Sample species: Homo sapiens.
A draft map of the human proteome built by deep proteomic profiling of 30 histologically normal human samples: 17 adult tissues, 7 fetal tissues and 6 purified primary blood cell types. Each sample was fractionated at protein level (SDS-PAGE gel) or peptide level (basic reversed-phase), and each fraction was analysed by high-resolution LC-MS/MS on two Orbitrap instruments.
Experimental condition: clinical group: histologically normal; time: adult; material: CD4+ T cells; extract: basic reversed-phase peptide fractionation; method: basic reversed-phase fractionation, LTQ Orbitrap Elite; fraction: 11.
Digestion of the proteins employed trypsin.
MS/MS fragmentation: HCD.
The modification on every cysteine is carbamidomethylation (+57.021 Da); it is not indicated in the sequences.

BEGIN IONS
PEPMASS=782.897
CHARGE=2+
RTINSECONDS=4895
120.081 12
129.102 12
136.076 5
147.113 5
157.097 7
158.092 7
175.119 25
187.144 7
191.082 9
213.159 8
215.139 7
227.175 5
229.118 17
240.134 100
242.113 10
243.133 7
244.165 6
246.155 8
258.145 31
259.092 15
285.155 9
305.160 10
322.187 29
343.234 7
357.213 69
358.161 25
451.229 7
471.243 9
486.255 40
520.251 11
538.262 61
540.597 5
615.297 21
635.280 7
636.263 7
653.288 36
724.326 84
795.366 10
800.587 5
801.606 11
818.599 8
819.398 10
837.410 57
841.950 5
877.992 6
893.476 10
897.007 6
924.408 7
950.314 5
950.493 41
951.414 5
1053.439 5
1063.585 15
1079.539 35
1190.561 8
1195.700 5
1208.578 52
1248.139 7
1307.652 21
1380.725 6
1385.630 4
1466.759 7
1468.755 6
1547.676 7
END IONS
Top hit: [Carbamyl]-TIVEELLADSEFR, almost certain
Modifications: carbamylation on the N-terminus
Cleavages seen: 11 of 12
Protein match: Deoxynucleotidyltransferase terminal-interacting protein 2 (DNTTIP2, Q5QJE6)
Position in protein: 713-725
Organism: Homo sapiens
Measured neutral mass: 1563.779 Da
Order taken from the database: T1-I2
Assignments: immonium F at 120.081, y1-NH3 at 158.092, y1 at 175.119, int. IV at 213.159, int. EL-CO at 215.139, int. LL at 227.175, int. VE at 229.118, b2-H2O at 240.134, int. EL at 243.133, b2 at 258.145, int. EE at 259.092, y2-NH3 at 305.160, y2 at 322.187, b3 at 357.213, int. VEE at 358.161, y3 at 451.229, int. IVEE at 471.243, b4 at 486.255, y4-H2O at 520.251, y4 at 538.262, b5 at 615.297, y5-H2O at 635.280, y5-NH3 at 636.263, y5 at 653.288, y6 at 724.326, y7-H2O at 819.398, y7 at 837.410, y8 at 950.493, y9 at 1079.539, y10-H2O at 1190.561, y10 at 1208.578, y11 at 1307.652